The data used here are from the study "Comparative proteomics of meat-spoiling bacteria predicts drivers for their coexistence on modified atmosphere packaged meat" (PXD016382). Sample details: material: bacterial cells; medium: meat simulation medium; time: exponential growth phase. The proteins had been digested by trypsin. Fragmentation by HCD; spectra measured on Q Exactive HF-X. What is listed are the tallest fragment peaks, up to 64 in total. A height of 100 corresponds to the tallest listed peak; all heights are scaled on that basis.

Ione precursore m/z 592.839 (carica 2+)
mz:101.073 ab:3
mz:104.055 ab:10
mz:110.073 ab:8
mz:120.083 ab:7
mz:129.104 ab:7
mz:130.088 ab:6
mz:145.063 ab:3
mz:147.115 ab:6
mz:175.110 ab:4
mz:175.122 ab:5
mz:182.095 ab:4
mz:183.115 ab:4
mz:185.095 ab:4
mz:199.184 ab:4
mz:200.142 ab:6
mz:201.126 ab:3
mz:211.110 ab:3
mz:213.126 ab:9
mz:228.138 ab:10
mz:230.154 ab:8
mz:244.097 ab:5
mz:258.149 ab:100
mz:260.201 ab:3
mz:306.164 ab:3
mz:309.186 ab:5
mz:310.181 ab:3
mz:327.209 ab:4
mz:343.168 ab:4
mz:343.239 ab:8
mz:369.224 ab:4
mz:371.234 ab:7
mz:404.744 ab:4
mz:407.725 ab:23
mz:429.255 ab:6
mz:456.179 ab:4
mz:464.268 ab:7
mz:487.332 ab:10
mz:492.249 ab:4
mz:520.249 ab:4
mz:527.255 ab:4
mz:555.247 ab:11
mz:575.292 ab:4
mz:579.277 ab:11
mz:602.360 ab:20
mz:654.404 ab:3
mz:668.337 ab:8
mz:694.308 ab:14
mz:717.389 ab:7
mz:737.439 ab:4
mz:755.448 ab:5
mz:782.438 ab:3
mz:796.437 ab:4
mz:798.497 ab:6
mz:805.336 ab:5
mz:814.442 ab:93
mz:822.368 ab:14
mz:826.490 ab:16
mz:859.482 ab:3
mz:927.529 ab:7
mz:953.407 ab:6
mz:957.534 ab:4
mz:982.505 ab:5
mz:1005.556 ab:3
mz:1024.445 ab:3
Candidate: SGLLPDN[Deamidated]GAVIK [99%]
Mods: deamidation on N7
Molecular formula: C52H89N13O18
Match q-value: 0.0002
Observed mass: 1183.663 Da
Order not shown by the fragments: S1-G2, G8-V10
Marked peaks: 147.115 -> y1, 260.201 -> y2, 487.332 -> y5, 602.360 -> y6, 717.389 -> y7, 814.442 -> y8, 407.725 -> y8++, 927.529 -> y9, 464.268 -> y9++, 145.063 -> b2, 258.149 -> b3, 371.234 -> b4, 129.104 -> y1-H2O, 130.088 -> y1-NH3, 796.437 -> y8-H2O, 230.154 -> a3, 343.239 -> a4, 228.138 -> internal GAV, 244.097 -> internal N[Deamidated]GA, 343.168 -> internal N[Deamidated]GAV, 456.179 -> internal PDN[Deamidated]GA, 555.247 -> internal PDN[Deamidated]GAV